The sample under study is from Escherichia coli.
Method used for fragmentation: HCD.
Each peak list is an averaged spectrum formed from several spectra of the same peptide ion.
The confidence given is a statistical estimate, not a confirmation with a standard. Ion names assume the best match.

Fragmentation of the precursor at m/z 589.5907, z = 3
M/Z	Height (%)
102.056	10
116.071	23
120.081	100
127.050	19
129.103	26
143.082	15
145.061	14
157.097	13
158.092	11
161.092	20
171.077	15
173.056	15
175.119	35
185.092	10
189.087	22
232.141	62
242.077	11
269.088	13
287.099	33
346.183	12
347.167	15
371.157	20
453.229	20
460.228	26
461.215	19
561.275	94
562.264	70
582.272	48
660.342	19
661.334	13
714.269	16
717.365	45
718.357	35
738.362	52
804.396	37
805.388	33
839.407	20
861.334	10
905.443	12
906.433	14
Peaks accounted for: 175.12 -> y1; 232.14 -> y2; 347.17 -> y3; 461.22 -> y4; 562.26 -> y5; 661.33 -> y6; 718.36 -> y7; 805.39 -> y8; 906.43 -> y9; 173.06 -> b2; 287.10 -> b3; 714.27 -> b8; 861.33 -> b9; 158.09 -> y1-NH3; 269.09 -> b3-H2O; 145.06 -> a2; 129.10 -> int(GV-CO); 157.10 -> int(GV); 161.09 -> int(TS-CO); 171.08 -> int(TS-H2O); 185.09 -> int(PS); 189.09 -> int(TS); 371.16 -> int(PSGE); 102.06 -> imm E; 120.08 -> imm F
Peptide matches:
#1 N[+0.9840]GNPSGEGFTSGVTNN[+0.9840]GR [high]
Calculated monoisotopic mass: 1765.7503 Da
Intensity explained: 59%
Protein match: Outer membrane porin C (ompC, P06996)
Position in protein: 174-191
Protein's organism: Escherichia coli